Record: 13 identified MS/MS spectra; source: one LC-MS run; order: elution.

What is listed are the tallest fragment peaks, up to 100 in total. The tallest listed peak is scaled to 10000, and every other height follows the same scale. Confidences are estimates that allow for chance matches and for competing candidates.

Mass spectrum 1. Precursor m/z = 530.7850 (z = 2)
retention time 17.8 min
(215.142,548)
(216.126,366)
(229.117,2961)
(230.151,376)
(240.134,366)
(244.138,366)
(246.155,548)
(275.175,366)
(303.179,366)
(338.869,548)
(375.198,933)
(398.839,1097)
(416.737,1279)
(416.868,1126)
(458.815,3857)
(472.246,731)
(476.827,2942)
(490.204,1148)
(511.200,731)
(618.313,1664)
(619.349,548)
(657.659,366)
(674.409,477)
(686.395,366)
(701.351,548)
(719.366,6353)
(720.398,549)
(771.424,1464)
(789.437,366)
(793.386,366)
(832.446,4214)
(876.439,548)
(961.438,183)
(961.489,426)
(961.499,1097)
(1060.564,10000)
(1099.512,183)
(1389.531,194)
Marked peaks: 229.117 [b2] | 230.151 [int(TK)] | 246.155 [y2] | 375.198 [y3] | 416.737 [y7²⁺] | 472.246 [y8-H2O²⁺] | 618.313 [y5] | 701.351 [y6-H2O] | 719.366 [y6] | 832.446 [y7] | 961.499 [y8] | 1060.564 [parent]
Interpretation: VEITKDEAR
Estimated confidence: near certain, 99%
Other possibilities: -
PTMs: none
Calculated monoisotopic mass: 1059.5560 Da
Error: -0.6 ppm
Residues the ladder does not order: K5-D6, A8-R9

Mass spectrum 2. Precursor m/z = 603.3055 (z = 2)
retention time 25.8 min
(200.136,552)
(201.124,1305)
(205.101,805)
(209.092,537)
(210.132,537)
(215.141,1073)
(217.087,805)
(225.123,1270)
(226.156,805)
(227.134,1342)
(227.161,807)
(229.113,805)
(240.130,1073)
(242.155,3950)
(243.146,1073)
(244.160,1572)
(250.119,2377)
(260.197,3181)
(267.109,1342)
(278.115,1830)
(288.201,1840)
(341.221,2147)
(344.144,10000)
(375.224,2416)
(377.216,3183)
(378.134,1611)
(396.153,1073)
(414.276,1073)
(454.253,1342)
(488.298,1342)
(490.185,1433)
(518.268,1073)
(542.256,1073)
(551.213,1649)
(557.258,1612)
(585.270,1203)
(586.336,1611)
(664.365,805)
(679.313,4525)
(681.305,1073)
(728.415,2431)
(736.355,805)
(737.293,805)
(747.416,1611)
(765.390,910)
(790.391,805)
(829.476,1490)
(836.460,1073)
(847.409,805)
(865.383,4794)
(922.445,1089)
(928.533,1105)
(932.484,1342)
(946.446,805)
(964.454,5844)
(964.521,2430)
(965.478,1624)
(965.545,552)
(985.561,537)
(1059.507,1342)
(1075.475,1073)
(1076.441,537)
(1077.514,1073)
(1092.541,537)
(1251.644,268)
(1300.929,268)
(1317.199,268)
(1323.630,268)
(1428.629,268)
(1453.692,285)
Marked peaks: 225.123 [b2-NH3] | 242.155 [b2] | 341.221 [b3] | 396.153 [int(HEE)] | 542.256 [y4] | 664.365 [b5] | 679.313 [y5] | 865.383 [y6] | 922.445 [b7] | 946.446 [y7-H2O] | 964.454 [y7] | 1059.507 [b8] | 1075.475 [y8-NH3] | 1092.541 [y8]
Interpretation: IQVWHEEHK
Estimated confidence: near certain, 99%
Other possibilities: -
PTMs: none
Calculated monoisotopic mass: 1204.5989 Da
Error: -2.0 ppm
Residues the ladder does not order: none

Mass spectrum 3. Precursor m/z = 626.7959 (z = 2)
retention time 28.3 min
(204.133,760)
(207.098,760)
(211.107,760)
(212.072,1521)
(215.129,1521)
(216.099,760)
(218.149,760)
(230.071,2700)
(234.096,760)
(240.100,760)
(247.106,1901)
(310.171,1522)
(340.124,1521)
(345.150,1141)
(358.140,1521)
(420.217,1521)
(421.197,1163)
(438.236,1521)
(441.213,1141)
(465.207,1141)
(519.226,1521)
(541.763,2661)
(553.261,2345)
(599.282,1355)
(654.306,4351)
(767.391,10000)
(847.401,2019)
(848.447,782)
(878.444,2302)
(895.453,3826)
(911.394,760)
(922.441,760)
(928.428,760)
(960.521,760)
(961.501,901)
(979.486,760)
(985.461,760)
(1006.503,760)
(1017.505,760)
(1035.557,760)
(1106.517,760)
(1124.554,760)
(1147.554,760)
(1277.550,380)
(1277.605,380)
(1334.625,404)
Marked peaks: 310.171 [y2] | 340.124 [b4-H2O] | 358.140 [b4] | 438.236 [y3] | 553.261 [y4] | 599.282 [b6] | 654.306 [y5] | 767.391 [y6] | 895.453 [y7] | 1006.503 [y8-NH3]
Interpretation: DGGQQLTDQYK
Estimated confidence: near certain, 99%
Other possibilities: -
PTMs: none
Calculated monoisotopic mass: 1251.5731 Da
Error: +3.3 ppm
Residues the ladder does not order: D1-Q4, Y10-K11

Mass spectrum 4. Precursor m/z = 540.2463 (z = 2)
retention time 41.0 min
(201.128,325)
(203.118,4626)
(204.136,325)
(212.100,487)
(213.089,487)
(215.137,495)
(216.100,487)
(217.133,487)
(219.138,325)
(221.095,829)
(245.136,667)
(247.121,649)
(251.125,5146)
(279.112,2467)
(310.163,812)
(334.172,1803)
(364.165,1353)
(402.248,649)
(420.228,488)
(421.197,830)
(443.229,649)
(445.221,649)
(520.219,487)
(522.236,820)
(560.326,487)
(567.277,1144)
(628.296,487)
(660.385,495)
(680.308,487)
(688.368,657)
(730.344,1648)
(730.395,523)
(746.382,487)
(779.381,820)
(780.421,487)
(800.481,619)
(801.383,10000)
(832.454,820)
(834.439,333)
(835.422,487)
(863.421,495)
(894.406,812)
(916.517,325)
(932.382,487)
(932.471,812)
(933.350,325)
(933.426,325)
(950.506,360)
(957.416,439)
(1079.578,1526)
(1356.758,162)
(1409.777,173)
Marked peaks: 251.125 [a2] | 279.112 [b2] | 567.277 [y4] | 730.344 [y5] | 801.383 [y6]
Interpretation: FMAYEQYK
Estimated confidence: very likely, 90%
Other possibilities: -
PTMs: none
Calculated monoisotopic mass: 1078.4794 Da
Error: -1.2 ppm
Residues the ladder does not order: F1-M2, E5-K8

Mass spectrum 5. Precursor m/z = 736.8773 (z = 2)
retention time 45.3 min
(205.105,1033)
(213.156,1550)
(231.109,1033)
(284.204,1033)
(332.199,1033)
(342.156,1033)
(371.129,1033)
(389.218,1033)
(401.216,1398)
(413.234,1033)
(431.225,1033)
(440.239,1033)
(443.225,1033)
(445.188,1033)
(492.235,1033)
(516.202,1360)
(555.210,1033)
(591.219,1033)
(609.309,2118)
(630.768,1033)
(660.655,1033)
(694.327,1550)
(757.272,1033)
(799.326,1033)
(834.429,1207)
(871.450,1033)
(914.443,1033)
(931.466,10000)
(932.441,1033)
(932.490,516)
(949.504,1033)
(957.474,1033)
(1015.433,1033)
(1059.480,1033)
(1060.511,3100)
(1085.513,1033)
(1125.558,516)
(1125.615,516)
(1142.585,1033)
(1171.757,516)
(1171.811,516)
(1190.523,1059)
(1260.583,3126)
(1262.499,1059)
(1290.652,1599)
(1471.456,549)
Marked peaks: 213.156 [b2] | 413.234 [b4] | 834.429 [y7] | 914.443 [y8-NH3] | 931.466 [y8] | 1060.511 [y9] | 1260.583 [y11]
Interpretation: LVAEEPVSC[Carbamidomethyl]IEAR
Estimated confidence: very likely, 90%
Other possibilities: -
PTMs: carbamidomethylation on C9
Calculated monoisotopic mass: 1471.7341 Da
Error: +4.0 ppm
Residues the ladder does not order: L1-V2, A3-E4, V7-R13

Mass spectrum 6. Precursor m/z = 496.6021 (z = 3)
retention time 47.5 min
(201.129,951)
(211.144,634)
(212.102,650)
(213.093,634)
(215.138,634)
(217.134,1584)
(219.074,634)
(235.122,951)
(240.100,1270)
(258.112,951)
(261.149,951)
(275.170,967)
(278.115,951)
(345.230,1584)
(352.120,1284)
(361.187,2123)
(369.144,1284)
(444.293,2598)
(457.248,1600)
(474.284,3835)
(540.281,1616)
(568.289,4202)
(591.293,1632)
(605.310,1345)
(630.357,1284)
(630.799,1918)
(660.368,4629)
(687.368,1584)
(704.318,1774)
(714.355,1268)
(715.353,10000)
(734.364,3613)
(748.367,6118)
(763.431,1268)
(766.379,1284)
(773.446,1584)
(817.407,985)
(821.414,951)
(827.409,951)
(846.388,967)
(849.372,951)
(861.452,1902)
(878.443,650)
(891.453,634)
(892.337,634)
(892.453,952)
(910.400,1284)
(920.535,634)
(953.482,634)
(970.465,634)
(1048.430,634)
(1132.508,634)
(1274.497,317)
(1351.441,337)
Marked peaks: 212.102 [b4-NH3²⁺] | 345.230 [y3] | 444.293 [y4] | 568.289 [b5] | 660.368 [y6] | 715.353 [b6] | 773.446 [y7] | 920.535 [y8]
Interpretation: REGPQFISEVAVR
Estimated confidence: very likely, 90%
Other possibilities: -
PTMs: none
Calculated monoisotopic mass: 1486.7892 Da
Error: -3.2 ppm
Residues the ladder does not order: R1-Q5, S8-E9, A11-R13

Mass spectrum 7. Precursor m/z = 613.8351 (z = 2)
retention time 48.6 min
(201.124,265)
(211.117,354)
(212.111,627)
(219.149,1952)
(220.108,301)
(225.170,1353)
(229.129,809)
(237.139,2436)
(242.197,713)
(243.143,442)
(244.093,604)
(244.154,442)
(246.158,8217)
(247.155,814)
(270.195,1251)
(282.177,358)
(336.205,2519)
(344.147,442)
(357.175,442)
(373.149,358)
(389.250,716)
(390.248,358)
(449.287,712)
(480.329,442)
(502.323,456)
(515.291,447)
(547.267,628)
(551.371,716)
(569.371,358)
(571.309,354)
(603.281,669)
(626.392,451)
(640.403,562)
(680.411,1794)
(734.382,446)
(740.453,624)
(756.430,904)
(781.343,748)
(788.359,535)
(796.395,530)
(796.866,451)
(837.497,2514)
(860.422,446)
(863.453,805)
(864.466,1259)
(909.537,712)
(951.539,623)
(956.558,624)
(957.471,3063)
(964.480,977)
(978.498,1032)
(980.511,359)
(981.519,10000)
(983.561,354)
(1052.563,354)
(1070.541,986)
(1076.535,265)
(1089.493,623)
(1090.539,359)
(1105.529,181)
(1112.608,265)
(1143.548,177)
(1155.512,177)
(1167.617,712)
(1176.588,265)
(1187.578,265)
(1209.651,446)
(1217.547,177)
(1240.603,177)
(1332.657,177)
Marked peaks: 229.129 [y2-NH3] | 242.197 [a2] | 246.158 [y2] | 270.195 [b2] | 480.329 [b4] | 547.267 [y4] | 551.371 [b5] | 680.411 [b6] | 860.422 [y7] | 957.471 [y8] | 964.480 [b8-NH3] | 981.519 [b8] | 1052.563 [b9]
Interpretation: RIPLAEWDAR
Estimated confidence: near certain, 99%
Other possibilities: -
PTMs: none
Calculated monoisotopic mass: 1225.6568 Da
Error: -0.9 ppm
Residues the ladder does not order: R1-I2, W7-D8

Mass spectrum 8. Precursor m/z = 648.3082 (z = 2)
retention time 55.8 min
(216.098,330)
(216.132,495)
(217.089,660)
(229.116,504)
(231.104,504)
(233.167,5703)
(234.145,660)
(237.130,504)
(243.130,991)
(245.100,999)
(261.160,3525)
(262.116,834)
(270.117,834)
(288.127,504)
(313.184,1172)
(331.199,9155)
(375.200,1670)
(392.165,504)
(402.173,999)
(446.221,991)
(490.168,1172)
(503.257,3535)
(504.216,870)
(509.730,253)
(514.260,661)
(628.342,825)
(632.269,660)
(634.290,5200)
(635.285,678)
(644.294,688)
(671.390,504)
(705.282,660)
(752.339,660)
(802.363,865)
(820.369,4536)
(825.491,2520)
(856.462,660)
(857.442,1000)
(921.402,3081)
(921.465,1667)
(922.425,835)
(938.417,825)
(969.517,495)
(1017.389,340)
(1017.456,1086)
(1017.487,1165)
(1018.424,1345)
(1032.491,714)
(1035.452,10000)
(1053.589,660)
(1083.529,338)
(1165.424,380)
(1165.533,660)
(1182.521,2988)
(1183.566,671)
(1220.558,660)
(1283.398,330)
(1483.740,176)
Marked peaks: 216.098 [int(NT)] | 216.132 [y2-H2O] | 233.167 [a2] | 234.145 [y2] | 261.160 [b2] | 262.116 [int(FN)] | 313.184 [y3-H2O] | 331.199 [y3] | 375.200 [b3] | 402.173 [y7-NH3²⁺] | 446.221 [y4] | 634.290 [y6] | 802.363 [y7-H2O] | 820.369 [y7] | 921.402 [y8] | 1017.456 [y9-H2O] | 1018.424 [y9-NH3] | 1035.452 [y9] | 1182.521 [y10]
Interpretation: IFNTWMGDPSK
Estimated confidence: near certain, 99%
Other possibilities: -
PTMs: none
Calculated monoisotopic mass: 1294.6016 Da
Error: +0.2 ppm
Residues the ladder does not order: M6-G7, S10-K11

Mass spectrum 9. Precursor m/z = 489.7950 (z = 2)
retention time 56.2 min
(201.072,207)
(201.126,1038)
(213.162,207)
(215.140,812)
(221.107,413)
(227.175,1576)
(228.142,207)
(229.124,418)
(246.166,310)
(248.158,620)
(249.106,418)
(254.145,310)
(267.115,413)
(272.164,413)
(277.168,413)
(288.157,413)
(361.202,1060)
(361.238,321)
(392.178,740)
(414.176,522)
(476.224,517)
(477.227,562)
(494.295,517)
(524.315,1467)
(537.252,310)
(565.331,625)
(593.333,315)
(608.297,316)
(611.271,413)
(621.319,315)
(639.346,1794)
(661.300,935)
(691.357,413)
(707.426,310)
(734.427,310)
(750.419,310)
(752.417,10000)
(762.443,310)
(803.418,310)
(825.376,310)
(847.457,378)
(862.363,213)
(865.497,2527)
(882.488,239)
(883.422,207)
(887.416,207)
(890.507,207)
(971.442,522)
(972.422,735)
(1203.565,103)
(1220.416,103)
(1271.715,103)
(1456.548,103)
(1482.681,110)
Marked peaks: 215.140 [int(IT)] | 227.175 [b2] | 248.158 [y2] | 254.145 [y4-NH3²⁺] | 361.238 [y3] | 392.178 [int(LDY)] | 524.315 [y4] | 621.319 [y5-H2O] | 639.346 [y5] | 752.417 [y6] | 865.497 [y7]
Interpretation: IILDYITK
Estimated confidence: near certain, 99%
Other possibilities: -
PTMs: none
Calculated monoisotopic mass: 977.5797 Da
Error: -4.4 ppm
Residues the ladder does not order: T7-K8

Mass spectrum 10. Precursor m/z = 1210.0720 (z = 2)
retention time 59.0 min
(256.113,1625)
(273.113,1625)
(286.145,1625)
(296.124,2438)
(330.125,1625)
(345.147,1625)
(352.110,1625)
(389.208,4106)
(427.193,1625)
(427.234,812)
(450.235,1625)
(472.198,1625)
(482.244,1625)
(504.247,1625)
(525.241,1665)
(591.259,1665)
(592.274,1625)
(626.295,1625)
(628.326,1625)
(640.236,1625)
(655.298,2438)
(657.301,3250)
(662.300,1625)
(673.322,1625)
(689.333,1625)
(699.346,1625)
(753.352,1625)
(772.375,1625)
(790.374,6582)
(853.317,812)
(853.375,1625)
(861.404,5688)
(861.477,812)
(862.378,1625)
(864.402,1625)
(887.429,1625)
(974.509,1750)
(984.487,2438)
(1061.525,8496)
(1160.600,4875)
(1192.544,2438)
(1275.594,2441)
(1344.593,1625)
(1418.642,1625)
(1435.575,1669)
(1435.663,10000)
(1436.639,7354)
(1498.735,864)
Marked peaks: 389.208 [y3] | 504.247 [y4] | 662.300 [y6] | 790.374 [y7] | 861.404 [y8] | 974.509 [y9] | 984.487 [b10] | 1061.525 [y10] | 1160.600 [y11] | 1275.594 [y12] | 1418.642 [y13-NH3] | 1435.663 [y13]
Interpretation: TINPTDGTAIC[Carbamidomethyl]DVSLAQASDVDR
Estimated confidence: very likely, 90%
Other possibilities: -
PTMs: carbamidomethylation on C11
Calculated monoisotopic mass: 2418.1333 Da
Error: -1.6 ppm
Residues the ladder does not order: T1-I10, A18-S19, V21-R23

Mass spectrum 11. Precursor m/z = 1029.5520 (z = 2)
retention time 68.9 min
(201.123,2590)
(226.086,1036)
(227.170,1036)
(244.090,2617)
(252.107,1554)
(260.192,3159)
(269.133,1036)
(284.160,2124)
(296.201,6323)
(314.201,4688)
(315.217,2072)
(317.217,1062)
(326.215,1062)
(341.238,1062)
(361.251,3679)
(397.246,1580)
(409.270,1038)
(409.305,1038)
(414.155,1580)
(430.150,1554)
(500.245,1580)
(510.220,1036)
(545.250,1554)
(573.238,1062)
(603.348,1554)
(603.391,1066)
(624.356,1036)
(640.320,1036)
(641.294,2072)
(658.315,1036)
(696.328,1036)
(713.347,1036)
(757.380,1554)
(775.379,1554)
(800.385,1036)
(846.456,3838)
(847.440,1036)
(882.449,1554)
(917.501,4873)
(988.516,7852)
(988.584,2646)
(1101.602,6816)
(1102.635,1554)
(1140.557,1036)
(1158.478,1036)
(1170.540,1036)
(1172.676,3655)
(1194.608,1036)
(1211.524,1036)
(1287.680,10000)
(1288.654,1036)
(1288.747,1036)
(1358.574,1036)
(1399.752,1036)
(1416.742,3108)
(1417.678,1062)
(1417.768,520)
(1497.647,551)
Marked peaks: 201.123 [int(LS)] | 260.192 [y2] | 296.201 [b3-H2O] | 361.251 [y3] | 757.380 [y14-NH3²⁺] | 846.456 [y7] | 917.501 [y8] | 988.516 [y9] | 1101.602 [y10] | 1287.680 [y12] | 1416.742 [y13]
Interpretation: LLSLTNEDALAANEELTIK
Estimated confidence: very likely, 90%
Other possibilities: -
PTMs: none
Calculated monoisotopic mass: 2057.0892 Da
Error: +0.1 ppm
Residues the ladder does not order: L1-N6, D8-A9, N13-L16, I18-K19

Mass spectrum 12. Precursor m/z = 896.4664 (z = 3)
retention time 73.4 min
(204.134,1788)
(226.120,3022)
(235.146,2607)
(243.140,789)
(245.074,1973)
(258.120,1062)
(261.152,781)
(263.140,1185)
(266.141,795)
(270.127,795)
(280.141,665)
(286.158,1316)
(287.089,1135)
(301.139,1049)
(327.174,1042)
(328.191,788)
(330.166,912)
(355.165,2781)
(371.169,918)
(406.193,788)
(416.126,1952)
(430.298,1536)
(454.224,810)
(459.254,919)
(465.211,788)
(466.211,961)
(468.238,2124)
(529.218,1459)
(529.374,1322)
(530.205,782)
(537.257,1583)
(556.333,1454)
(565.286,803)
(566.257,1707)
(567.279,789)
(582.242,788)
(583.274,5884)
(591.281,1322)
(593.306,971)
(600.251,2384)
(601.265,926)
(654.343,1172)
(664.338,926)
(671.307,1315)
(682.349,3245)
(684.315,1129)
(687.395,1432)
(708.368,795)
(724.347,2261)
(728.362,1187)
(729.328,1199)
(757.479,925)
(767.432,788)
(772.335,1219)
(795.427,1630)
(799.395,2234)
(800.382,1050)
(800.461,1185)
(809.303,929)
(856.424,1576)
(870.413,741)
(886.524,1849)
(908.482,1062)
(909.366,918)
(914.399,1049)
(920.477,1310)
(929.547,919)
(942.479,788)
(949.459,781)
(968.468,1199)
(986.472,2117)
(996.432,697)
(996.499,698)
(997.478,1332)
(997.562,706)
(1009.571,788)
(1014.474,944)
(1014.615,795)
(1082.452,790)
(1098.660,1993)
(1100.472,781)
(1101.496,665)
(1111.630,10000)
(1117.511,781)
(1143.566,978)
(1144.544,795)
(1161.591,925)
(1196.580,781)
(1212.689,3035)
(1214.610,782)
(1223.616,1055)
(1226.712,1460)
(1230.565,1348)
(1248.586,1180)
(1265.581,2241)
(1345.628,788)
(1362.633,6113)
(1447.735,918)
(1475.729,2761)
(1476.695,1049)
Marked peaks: 204.134 [y2] | 235.146 [a2] | 263.140 [b2] | 280.141 [int(AAH)] | 355.165 [int(PQE)] | 430.298 [y4] | 529.374 [y5] | 583.274 [int(PQEID)] | 591.281 [b5] | 728.362 [b6] | 757.479 [y7] | 799.395 [b7] | 856.424 [b8] | 886.524 [y8] | 997.562 [y9-NH3] | 1014.474 [b10] | 1111.630 [y10] | 1212.689 [y11] | 1230.565 [b12-H2O] | 1248.586 [b12] | 1362.633 [b13] | 1475.729 [b14]
Interpretation: YVWAAHAGGTFSNITPQEIDVLIGK
Estimated confidence: near certain, 99%
Other possibilities: -
PTMs: none
Calculated monoisotopic mass: 2686.3755 Da
Error: +0.7 ppm
Species: Oncorhynchus mykiss
Residues the ladder does not order: Y1-V2, W3-A5, G9-T10, F11-S12, P16-Q17, I19-D20, G24-K25

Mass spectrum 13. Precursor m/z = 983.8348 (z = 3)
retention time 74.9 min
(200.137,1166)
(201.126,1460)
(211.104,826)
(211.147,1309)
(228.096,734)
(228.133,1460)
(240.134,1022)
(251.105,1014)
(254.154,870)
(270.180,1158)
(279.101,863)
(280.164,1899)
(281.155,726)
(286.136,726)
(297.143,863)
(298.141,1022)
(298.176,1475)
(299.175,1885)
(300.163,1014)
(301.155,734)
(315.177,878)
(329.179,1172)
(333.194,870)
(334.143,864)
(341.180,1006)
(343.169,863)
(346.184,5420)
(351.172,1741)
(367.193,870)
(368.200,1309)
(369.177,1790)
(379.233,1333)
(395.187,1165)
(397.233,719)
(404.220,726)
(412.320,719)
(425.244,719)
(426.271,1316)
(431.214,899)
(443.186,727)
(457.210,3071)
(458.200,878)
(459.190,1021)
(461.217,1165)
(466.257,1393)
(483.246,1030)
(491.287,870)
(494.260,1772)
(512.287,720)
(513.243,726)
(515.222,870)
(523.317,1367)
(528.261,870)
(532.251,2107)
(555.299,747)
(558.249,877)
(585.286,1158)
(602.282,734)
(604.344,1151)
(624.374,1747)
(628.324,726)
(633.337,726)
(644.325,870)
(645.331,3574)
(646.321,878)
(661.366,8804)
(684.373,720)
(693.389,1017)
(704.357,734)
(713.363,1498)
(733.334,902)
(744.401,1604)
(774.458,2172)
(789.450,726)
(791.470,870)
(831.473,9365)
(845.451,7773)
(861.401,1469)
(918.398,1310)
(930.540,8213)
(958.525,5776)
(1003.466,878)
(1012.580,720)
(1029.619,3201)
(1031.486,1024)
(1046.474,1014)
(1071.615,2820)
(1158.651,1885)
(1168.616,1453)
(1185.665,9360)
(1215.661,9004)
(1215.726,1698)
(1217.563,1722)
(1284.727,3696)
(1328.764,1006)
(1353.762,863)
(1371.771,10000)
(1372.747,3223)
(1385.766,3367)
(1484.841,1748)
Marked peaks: 251.105 [a2] | 270.180 [int(VGL)] | 279.101 [b2] | 280.164 [int(PTV-H2O)] | 298.176 [int(PTV)] | 315.177 [y3-H2O] | 333.194 [y3] | 334.143 [int(FDA)] | 404.220 [y4] | 426.271 [int(PTVK)] | 457.210 [int(PPFD)] | 459.190 [b4-H2O] | 558.249 [b5-H2O] | 604.344 [y6] | 644.325 [y7-NH3] | 661.366 [y7] | 684.373 [y15-H2O²⁺] | 693.389 [y15²⁺] | 704.357 [b6] | 774.458 [y8] | 831.473 [y9] | 930.540 [y10] | 1012.580 [y11-NH3] | 1029.619 [y11] | 1158.651 [y12] | 1215.661 [y13] | 1328.764 [y14] | 1385.766 [y15]
Interpretation: YDPTVKPPFDAGFEGIGEVVGLGLSASAR
Estimated confidence: near certain, 99%
Other possibilities: -
PTMs: none
Calculated monoisotopic mass: 2948.4920 Da
Error: -3.2 ppm
Species: Oncorhynchus mykiss
Residues the ladder does not order: Y1-D2, P3-K6, P7-E14, L24-S25, S27-R29

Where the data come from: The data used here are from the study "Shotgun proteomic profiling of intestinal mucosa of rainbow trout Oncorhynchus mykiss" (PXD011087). The sample analysed here came from Oncorhynchus mykiss. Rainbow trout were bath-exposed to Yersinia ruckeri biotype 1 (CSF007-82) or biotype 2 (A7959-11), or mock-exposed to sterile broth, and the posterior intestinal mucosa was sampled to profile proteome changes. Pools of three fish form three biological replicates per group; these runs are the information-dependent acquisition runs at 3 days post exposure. The sample: material: posterior intestinal mucosa; treatment: Yersinia ruckeri biotype 2 (A7959-11) bath exposure; time: 3 days post exposure; extract: FASP tryptic digest. Cleaved with trypsin. Instrument | TripleTOF 5600.